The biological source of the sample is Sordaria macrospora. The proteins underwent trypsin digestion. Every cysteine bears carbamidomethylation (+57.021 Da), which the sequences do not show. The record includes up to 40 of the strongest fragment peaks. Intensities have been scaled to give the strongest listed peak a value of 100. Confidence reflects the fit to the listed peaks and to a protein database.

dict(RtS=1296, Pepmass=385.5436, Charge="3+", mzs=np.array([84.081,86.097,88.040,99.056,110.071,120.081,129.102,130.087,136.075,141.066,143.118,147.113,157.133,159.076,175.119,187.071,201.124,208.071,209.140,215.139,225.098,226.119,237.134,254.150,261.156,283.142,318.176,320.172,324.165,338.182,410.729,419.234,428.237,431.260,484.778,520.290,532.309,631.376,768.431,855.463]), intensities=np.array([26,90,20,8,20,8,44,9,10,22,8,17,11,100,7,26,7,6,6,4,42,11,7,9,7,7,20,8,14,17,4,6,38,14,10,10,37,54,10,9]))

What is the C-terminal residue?
K, lysine.

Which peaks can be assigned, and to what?
147.113 = y1 +K; 261.156 = y2 +N; 318.176 = y3 +G; 431.260 = y4 +L; 532.309 = y5 +T; 631.376 = y6 +V; 768.431 = y7 +H; 855.463 = y8 +S; 428.237 = y8++; 484.778 = y9++ +I; 520.290 = y10++ +A; 187.071 = b2 +DA; 129.102 = y1-H2O; 130.087 = y1-NH3; 88.040 = a1; 159.076 = a2; 201.124 = internal IS; 209.140 = internal HV-CO; 215.139 = internal TL; 225.098 = internal SH; 237.134 = internal HV; 320.172 = internal ISH-H2O; 324.165 = internal SHV; 338.182 = internal ISH; 84.081 = imm(K-NH3); 86.097 = imm(L/I); 110.071 = imm(H)

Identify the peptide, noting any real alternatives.
DAISHVTLGNK
Probability correct: 99%
Other possibilities: n/a

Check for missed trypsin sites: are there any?
None.